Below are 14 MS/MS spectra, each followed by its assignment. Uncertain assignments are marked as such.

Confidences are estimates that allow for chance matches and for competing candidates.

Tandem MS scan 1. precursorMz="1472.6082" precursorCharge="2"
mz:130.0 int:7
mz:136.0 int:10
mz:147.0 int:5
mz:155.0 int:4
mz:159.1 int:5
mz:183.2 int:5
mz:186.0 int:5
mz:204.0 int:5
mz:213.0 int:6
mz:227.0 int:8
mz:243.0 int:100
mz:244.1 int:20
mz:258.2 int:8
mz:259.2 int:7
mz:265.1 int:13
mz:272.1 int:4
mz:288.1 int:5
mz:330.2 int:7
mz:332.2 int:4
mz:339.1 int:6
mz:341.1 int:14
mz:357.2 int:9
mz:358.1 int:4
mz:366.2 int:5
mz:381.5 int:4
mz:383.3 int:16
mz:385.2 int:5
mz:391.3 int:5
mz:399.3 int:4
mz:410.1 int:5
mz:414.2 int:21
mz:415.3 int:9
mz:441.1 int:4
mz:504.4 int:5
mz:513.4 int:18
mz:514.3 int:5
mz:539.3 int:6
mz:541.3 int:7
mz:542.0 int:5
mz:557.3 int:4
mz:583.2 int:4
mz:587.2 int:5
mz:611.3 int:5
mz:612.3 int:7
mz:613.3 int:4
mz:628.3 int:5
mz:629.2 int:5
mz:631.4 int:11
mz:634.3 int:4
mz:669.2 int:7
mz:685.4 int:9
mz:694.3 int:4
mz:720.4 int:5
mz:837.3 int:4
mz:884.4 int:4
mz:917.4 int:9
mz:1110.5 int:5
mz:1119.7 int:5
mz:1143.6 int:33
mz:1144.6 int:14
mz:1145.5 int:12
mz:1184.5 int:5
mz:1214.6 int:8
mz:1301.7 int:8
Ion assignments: -
Sequence: unknown
Neutral mass: 2943.202 Da

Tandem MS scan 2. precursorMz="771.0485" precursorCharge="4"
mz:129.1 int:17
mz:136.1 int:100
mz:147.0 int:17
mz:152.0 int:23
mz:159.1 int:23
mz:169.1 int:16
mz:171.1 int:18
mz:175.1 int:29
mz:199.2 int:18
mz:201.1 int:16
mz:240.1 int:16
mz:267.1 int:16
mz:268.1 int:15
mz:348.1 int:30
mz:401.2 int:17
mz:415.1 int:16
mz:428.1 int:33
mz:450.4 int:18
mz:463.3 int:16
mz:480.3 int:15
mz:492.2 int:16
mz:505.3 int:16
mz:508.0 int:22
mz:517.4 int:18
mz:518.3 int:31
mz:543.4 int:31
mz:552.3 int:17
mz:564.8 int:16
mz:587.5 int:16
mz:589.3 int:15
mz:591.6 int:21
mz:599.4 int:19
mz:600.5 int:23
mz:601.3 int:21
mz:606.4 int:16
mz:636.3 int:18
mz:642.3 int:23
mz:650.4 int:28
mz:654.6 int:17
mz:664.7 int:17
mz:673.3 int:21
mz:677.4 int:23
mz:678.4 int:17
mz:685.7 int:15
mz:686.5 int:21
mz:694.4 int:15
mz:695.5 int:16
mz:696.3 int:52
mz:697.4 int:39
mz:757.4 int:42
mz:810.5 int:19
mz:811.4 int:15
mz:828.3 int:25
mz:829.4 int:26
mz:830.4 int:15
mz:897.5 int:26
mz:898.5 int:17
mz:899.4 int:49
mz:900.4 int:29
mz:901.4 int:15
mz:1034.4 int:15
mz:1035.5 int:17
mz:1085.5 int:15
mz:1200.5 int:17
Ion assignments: -
Sequence: unknown
Neutral mass: 3080.165 Da

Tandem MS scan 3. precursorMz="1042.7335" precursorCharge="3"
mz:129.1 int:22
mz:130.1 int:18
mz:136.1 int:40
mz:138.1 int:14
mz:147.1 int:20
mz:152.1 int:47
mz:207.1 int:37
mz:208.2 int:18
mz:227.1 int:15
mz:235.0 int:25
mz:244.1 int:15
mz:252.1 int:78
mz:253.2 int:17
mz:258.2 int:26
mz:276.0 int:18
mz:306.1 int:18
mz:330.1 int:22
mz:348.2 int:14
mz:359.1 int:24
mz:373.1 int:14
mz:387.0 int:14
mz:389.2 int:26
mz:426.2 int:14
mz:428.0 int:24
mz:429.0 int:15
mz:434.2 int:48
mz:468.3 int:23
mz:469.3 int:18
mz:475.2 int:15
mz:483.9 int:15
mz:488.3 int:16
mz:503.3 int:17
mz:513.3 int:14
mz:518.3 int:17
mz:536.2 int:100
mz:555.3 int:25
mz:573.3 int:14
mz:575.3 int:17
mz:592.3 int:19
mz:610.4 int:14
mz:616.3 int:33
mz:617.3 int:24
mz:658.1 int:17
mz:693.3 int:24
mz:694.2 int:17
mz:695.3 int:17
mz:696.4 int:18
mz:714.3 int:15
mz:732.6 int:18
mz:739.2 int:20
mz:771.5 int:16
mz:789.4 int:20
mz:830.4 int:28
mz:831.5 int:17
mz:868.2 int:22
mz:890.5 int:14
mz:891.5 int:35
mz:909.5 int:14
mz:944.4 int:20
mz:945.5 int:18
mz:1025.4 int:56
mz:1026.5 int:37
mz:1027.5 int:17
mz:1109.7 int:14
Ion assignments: -
Sequence: not identified
Neutral mass: 3125.179 Da

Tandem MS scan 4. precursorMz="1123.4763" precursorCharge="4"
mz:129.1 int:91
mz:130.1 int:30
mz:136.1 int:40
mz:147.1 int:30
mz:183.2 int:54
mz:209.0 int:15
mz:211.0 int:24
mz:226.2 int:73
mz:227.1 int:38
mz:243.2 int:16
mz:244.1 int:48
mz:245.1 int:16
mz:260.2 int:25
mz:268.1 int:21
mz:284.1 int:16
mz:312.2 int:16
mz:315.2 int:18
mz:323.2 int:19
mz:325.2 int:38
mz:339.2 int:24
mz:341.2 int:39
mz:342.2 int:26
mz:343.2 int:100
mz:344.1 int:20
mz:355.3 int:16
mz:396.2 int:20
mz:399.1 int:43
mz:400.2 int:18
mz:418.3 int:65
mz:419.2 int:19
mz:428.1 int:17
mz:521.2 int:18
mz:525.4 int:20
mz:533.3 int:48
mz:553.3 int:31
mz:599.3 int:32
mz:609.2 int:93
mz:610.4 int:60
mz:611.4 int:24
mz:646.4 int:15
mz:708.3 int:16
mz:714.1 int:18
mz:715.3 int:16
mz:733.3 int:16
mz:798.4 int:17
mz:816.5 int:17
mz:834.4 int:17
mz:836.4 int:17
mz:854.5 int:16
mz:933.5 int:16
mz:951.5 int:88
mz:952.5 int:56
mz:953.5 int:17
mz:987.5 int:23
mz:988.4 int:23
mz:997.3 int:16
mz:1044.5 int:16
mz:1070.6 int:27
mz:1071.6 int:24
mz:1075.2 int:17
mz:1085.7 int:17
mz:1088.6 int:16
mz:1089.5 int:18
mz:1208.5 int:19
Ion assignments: -
Sequence: unidentified
Neutral mass: 4489.876 Da

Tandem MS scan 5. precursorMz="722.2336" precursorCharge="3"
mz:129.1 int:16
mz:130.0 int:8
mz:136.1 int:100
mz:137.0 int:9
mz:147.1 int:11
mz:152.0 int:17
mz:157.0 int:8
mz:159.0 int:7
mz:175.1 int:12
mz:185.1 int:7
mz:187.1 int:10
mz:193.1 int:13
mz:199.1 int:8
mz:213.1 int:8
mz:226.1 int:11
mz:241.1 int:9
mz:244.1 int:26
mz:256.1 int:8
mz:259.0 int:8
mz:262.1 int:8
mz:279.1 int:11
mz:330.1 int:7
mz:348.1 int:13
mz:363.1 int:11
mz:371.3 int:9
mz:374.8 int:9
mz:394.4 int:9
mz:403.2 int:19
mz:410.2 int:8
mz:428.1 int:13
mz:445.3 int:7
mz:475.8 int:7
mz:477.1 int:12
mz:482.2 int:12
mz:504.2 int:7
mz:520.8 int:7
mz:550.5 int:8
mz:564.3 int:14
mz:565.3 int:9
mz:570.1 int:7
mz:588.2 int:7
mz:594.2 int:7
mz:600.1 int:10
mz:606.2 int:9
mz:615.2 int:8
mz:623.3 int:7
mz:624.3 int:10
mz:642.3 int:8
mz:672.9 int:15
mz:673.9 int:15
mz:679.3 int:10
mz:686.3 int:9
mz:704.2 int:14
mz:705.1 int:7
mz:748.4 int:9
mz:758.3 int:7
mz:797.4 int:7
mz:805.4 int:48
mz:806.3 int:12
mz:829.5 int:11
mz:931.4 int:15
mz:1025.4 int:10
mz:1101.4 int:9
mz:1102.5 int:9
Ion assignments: 175.1 [y1+ +R]; 262.1 [y2+ +S]; 363.1 [y3+ +T]; 477.1 [y4+ +N]; 564.3 [y5+ +S]; 679.3 [y6+ +D]; 259.0 [b2+ +EE]; 157.0 [y1-H2O+]; 244.1 [y2-H2O+]; 748.4 [y7-H3PO4+]; 374.8 [y7-H3PO4++]; 805.4 [y8-H3PO4+]; 403.2 [y8-H3PO4++]; 1025.4 [y10-H3PO4+]; 606.2 [y12-H3PO4++]; 241.1 [b2-H2O+]; 758.3 [b7-H3PO4+]; 136.1 [Y immonium]; 806.3 [y8-H3PO4+ iso1]
Sequence: EEEGDS[Phospho]EGEGYGS[Phospho]DSNTSR (98%)
Calculated monoisotopic mass: 2163.6791 Da
Mass error: -0.1 ppm
From protein: Testis-expressed protein 2 (Tex2, Q6ZPJ0)
Taxon: Mus musculus
Neutral mass: 2163.679 Da

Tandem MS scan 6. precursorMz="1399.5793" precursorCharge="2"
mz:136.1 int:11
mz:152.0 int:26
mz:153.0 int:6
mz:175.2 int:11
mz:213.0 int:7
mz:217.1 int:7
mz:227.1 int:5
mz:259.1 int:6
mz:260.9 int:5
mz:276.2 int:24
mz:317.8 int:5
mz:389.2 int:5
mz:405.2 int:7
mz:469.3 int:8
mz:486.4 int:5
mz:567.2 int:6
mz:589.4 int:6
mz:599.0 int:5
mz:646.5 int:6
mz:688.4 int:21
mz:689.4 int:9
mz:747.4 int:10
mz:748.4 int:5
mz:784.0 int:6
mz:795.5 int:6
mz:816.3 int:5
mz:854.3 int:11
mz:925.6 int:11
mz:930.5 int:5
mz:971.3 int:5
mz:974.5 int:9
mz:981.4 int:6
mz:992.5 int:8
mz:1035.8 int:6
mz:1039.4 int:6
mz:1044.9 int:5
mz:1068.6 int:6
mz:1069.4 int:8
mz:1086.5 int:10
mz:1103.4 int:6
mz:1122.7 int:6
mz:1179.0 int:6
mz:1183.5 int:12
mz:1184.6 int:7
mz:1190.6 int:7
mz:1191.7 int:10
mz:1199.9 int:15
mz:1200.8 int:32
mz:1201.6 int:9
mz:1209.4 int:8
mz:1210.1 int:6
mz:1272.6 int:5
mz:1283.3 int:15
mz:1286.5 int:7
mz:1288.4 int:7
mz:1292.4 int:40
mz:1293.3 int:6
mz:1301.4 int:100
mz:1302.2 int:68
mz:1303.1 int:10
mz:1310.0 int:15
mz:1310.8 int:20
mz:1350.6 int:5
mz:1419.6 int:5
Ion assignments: -
Sequence: not identified
Neutral mass: 2797.144 Da

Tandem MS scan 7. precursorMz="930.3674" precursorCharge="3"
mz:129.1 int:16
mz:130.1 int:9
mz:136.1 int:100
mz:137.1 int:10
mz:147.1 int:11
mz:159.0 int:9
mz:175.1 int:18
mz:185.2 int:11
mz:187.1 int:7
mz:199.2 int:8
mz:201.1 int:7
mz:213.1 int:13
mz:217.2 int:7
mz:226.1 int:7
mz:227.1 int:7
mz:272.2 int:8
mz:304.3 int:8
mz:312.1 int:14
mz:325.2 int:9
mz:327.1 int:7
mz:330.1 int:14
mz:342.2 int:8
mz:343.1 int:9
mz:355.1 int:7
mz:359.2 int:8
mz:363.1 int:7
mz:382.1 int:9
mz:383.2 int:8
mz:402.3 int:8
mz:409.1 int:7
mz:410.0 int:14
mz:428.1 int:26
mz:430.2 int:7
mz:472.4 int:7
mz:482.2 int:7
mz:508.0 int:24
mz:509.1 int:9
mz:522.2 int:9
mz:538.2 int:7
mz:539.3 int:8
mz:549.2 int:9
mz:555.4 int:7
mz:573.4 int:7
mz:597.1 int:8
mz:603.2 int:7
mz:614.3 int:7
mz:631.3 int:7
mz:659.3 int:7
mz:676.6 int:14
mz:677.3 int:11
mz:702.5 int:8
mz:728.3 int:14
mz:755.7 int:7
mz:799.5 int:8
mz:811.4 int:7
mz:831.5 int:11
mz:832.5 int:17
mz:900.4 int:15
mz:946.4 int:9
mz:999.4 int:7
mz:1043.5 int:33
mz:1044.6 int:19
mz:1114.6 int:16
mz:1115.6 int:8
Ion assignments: -
Sequence: unassigned
Neutral mass: 2788.080 Da

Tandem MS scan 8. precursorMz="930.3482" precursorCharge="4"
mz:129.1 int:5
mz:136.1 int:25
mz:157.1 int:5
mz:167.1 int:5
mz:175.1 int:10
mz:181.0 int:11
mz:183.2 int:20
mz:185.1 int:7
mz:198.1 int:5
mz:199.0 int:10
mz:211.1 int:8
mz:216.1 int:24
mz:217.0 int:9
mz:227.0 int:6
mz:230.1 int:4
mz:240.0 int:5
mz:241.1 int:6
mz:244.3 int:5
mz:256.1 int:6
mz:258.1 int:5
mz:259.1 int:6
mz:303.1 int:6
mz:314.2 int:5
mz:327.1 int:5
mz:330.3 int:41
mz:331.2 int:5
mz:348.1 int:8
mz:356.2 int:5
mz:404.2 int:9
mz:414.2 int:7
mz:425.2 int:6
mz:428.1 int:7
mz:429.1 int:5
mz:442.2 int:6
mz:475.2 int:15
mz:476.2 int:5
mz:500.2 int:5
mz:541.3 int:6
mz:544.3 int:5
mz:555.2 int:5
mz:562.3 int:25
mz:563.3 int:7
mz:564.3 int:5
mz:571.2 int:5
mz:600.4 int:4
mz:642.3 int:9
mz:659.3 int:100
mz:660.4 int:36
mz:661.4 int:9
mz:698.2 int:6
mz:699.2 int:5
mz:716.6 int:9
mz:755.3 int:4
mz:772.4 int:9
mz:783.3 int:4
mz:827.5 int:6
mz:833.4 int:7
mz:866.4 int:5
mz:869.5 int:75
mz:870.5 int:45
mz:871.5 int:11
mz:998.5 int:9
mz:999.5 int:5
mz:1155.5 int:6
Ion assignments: -
Sequence: no peptide assigned
Neutral mass: 3717.364 Da

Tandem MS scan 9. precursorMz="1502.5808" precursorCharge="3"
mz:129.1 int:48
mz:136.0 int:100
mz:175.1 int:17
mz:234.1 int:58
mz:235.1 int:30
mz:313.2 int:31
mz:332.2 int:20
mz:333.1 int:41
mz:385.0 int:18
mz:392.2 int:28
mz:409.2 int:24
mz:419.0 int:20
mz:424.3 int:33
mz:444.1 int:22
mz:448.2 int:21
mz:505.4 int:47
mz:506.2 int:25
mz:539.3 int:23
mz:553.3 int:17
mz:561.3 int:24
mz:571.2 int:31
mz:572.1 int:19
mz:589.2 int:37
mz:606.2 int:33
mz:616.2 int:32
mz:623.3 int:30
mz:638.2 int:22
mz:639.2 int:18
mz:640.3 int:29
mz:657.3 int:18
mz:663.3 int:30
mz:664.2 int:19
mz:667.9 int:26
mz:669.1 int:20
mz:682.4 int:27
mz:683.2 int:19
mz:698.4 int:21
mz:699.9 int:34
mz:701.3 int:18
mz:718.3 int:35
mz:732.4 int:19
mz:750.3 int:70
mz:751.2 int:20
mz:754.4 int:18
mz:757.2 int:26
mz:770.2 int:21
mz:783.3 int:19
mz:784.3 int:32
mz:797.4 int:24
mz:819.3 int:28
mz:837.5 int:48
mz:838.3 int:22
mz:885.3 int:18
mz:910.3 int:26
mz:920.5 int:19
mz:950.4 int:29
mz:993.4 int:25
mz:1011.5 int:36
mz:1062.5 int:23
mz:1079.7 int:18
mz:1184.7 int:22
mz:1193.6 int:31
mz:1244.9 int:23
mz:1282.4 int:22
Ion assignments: -
Sequence: no peptide assigned
Neutral mass: 4504.721 Da

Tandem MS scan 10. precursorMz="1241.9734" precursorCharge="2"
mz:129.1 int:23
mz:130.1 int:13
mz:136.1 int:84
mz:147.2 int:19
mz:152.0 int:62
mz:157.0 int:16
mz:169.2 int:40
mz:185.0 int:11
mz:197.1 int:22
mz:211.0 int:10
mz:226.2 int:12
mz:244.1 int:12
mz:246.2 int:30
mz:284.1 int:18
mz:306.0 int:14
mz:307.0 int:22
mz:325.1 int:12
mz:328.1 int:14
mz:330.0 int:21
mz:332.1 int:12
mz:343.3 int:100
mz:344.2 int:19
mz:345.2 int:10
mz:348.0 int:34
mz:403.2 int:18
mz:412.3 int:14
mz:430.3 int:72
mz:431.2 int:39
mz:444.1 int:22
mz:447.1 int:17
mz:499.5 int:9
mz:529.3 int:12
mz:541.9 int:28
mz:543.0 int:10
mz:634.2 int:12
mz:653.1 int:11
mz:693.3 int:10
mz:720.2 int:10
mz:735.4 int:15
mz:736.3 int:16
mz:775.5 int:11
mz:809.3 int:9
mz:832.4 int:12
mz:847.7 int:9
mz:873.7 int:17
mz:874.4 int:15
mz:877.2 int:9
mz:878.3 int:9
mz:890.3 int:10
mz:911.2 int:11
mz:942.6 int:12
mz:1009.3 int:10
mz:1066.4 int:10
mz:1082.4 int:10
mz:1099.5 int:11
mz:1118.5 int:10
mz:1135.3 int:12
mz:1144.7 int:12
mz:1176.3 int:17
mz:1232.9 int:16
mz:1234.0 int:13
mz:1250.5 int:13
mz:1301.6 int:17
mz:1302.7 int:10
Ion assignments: 147.2 [y1+ +K]; 246.2 [y2+ +V]; 343.3 [y3+ +P]; 430.3 [y4+ +S]; 529.3 [y5+ +V]; 873.7 [y8+ +NTE]; 129.1 [y1-H2O+]; 412.3 [y4-H2O+]; 328.1 [b3-H3PO4+]; 1009.3 [b8-H2O+]; 1066.4 [b9-H3PO4+]; 1232.9 [prec-H2O++]
Sequence: EES[Phospho]EDDQNHSDEDNTEVSPVK (50%); else EESEDDQNHS[Phospho]DEDNTEVSPVK (45%)
Same sequence; the site is what is uncertain.
From protein: Ras-specific guanine nucleotide-releasing factor 1 (Rasgrf1, P27671)
Taxon: Mus musculus
Neutral mass: 2481.932 Da

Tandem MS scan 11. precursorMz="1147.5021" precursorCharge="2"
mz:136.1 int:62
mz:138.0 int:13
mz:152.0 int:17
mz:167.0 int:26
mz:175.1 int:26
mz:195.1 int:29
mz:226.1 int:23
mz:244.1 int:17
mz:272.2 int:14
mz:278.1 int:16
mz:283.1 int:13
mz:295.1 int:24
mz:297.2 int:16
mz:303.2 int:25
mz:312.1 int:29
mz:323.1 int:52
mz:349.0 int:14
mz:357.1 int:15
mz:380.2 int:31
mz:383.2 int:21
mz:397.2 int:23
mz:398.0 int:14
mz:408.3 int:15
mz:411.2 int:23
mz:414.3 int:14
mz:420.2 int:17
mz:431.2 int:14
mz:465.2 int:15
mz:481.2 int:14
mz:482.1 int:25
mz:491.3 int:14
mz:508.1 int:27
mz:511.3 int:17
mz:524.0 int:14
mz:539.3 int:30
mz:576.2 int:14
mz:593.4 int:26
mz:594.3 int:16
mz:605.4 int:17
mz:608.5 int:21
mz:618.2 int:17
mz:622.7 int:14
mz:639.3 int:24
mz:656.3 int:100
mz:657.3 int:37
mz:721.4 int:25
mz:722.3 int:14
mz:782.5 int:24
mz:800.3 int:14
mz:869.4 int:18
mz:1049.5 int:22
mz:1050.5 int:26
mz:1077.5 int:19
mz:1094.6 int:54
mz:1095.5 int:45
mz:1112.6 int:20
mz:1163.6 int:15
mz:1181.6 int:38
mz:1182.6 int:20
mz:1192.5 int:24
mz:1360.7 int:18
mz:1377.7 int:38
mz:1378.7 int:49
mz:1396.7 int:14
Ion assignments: 175.1 [y1+ +R]; 303.2 [y2+ +Q]; 431.2 [y3+ +Q]; 656.3 [y5+ +PQ]; 1095.5 [y9+]; 1192.5 [y10+ +P]; 1378.7 [y12+ +VS]; 414.3 [y3-NH3+]; 639.3 [y5-NH3+]; 869.4 [y8-H3PO4+]; 1077.5 [y9-H2O+]; 1094.6 [y10-H3PO4+]; 1181.6 [y11-H3PO4+]; 1377.7 [y13-H3PO4+]; 408.3 [b4-H3PO4+]; 465.2 [b5-H3PO4+]; 593.4 [b6-H3PO4+]; 721.4 [b7-H3PO4+]; 1396.7 [b13-H2O+]; 657.3 [y5+ iso1]; 722.3 [b7-H3PO4+ iso1]
Sequence: LS[Phospho]PQGQQPVSPQSGS[Phospho]PQQQR (65%); else LS[Phospho]PQGQQPVSPQS[Phospho]GSPQQQR (25%)
Same sequence; the site is what is uncertain.
From protein: Synapsin-3 (Syn3, Q8JZP2)
Taxon: Mus musculus
Neutral mass: 2292.990 Da

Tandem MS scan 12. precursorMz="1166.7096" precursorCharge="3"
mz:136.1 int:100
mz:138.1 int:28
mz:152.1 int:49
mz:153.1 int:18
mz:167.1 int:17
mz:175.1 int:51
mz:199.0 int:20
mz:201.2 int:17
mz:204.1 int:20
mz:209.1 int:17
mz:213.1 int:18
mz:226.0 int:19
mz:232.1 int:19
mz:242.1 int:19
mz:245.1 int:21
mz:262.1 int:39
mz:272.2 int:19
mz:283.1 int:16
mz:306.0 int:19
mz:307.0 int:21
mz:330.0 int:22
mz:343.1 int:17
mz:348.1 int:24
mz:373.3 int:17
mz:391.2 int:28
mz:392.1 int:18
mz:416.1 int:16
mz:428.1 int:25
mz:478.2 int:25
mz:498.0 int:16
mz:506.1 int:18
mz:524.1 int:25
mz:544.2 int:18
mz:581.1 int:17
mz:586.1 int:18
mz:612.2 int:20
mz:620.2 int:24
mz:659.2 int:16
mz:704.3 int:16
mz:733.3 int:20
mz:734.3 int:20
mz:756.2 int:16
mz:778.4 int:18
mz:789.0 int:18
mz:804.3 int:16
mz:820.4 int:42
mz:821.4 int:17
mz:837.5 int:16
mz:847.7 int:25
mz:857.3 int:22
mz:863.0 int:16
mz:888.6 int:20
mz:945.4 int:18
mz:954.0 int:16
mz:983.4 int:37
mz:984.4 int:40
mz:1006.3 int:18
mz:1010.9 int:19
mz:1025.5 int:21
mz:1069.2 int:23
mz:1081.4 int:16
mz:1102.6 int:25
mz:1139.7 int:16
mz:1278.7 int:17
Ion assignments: -
Sequence: not identified
Neutral mass: 3497.107 Da

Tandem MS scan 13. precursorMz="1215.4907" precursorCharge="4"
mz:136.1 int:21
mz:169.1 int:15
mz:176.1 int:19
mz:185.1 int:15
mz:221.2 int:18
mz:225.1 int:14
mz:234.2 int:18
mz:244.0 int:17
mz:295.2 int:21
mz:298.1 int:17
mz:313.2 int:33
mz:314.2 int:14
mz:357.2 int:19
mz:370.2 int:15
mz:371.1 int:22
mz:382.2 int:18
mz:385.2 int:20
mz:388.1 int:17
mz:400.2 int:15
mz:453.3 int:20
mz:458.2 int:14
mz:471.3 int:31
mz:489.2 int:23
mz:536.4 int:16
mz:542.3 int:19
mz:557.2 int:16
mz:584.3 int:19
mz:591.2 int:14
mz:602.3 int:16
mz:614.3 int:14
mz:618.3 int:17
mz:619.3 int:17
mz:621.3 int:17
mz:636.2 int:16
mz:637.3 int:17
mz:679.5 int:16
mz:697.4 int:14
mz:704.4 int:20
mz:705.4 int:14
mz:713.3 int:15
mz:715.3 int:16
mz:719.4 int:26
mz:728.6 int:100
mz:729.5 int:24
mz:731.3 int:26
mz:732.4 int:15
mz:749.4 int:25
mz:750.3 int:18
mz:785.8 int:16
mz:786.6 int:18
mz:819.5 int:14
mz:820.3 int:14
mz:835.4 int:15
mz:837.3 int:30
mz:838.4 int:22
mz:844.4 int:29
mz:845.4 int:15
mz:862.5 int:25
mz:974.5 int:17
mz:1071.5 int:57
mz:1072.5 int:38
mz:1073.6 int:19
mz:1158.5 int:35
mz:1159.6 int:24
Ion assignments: -
Sequence: no reliable match
Neutral mass: 4857.934 Da

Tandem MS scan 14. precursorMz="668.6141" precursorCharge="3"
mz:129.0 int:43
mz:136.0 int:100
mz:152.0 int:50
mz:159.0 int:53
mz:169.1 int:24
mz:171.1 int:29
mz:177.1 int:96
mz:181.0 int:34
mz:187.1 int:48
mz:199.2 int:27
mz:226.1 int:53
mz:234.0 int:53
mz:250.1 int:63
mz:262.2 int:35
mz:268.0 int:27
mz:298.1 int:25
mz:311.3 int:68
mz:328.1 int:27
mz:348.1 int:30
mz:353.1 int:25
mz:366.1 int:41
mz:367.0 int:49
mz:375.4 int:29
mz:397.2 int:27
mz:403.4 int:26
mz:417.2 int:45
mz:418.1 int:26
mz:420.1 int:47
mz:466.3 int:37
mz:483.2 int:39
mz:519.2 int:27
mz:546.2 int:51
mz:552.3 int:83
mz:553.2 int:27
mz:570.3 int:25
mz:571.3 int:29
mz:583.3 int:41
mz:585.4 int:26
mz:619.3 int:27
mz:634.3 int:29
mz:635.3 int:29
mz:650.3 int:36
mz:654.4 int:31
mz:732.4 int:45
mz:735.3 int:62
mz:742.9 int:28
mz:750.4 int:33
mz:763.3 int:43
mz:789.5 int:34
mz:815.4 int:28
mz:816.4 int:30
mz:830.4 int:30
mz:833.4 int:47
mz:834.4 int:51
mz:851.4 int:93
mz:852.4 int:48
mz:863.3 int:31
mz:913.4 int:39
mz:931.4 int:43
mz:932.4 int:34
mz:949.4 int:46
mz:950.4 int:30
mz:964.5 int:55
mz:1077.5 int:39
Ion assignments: -
Sequence: none found
Neutral mass: 2002.820 Da

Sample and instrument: The sample comes from Mus musculus. Acquisition instrument: Orbitrap Fusion Lumos. Fragment tolerance: 0.5 m/z.